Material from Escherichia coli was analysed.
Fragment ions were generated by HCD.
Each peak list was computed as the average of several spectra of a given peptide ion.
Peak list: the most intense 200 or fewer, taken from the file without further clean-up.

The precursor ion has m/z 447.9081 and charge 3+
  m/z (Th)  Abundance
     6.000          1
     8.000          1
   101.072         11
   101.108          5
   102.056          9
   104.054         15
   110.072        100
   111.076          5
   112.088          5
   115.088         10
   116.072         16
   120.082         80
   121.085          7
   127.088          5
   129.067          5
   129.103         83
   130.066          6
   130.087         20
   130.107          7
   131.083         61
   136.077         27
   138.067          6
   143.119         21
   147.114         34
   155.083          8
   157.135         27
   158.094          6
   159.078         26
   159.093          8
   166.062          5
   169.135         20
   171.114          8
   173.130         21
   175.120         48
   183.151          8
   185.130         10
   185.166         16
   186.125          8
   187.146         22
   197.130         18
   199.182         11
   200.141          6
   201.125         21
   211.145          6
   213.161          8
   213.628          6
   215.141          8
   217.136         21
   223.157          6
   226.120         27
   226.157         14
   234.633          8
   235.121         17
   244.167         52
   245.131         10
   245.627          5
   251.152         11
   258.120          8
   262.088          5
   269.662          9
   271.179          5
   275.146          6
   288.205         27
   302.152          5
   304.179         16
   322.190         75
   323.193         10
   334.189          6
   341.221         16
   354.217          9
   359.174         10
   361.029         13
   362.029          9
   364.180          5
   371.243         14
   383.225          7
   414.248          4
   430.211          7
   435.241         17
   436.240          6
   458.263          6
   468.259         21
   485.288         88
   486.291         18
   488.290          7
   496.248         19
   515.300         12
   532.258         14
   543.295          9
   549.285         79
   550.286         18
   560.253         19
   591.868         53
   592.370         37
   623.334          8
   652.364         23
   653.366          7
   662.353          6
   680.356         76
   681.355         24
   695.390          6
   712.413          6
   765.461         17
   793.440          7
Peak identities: 175.120 (y1 +R), 288.205 (y2 +I), 435.241 (y3 +M(ox)), 549.285 (y4 +N), 275.146 (y4^2), 185.130 (b2 +AL), 322.190 (b3 +H), 623.334 (b6 +PFG), 680.356 (b7 +G), 793.440 (b8 +I), 158.094 (y1-NH3), 271.179 (y2-NH3), 371.243 (y3-CH4SO), 485.288 (y4-CH4SO), 532.258 (y4-NH3), 712.413 (y7-CH4SO), 304.179 (b3-H2O), 157.135 (a2), 652.364 (a7), 302.152 (internal-PFG), 359.174 (internal-PFGG), 104.054 (imm M), 110.072 (imm H), 112.088 (imm R-NH3), 120.082 (imm F), 111.076 (imm H M+1), 121.085 (imm F M+1), 323.193 (b3 M+1), 436.240 (y3 M+1), 486.291 (y4-CH4SO M+1), 550.286 (y4 M+1), 653.366 (a7 M+1), 681.355 (b7 M+1)
Peptide matches:
1. ALHPFGGINM(ox)IR (confidence 99%)
Modified residues: oxidation on M10
Intensity explained: 45%
Bond coverage: 8 of 11
Order not fixed by the main ion series: A1-L2, P4-G6